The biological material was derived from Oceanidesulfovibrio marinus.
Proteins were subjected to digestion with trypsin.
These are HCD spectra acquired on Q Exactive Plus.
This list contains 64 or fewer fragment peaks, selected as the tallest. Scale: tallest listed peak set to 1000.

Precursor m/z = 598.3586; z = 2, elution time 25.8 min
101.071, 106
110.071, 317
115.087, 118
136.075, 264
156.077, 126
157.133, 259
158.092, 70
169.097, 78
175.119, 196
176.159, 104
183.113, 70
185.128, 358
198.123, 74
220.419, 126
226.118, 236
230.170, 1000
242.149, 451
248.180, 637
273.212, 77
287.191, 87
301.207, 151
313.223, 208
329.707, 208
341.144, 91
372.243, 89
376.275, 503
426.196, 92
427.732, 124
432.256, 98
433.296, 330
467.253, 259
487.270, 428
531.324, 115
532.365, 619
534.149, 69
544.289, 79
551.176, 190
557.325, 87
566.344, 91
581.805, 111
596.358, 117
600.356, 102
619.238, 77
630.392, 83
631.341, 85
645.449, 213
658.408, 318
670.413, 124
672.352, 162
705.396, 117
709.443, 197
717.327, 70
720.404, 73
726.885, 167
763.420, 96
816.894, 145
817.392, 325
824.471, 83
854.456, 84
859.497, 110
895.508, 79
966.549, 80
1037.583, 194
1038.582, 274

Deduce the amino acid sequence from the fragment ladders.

The precursor m/z of 598.3586 at charge 2+ translates to a neutral mass of 1194.703 Da.

y series, reading in from the C-terminus, initial value water plus a proton (19.018):
y1 376.275: +357.257 = K(+229.16)
y2 433.296: +57.021 = G
y3 596.358: +163.062 = Y
y4 709.443: +113.085 = L/I
y5 824.471: +115.028 = D
y6 895.508: +71.037 = A
The last y ion falls 300.20 short of MH+, which corresponds to A with the terminal +229.16

b-ion series, N-terminus onward, starting at 1.007 (a proton):
b1 301.207: +300.200 = A with the terminal +229.16
b2 372.243: +71.036 = A
b3 487.270: +115.027 = D
b4 600.356: +113.086 = L/I
b5 763.420: +163.064 = Y
MH+ - H2O - last b ion: 414.28 = tentatively G + K(+229.16), order unknown

The assignment is (tmt)-AADLYGK(tmt), and calculation gives its mass as 1194.701 Da. The steps do not tell L from I, so the letters chosen there are not shown by the ladders.

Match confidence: very strong
Labelled peaks: immonium Y = 136.075, cleaved tag = 230.170, a1 = 273.212, b1 = 301.207, b2 = 372.243, y1 = 376.275, y2 = 433.296, b3 = 487.270, y3 = 596.358, b4 = 600.356, y4 = 709.443, b5 = 763.420, y5 = 824.471, y6 = 895.508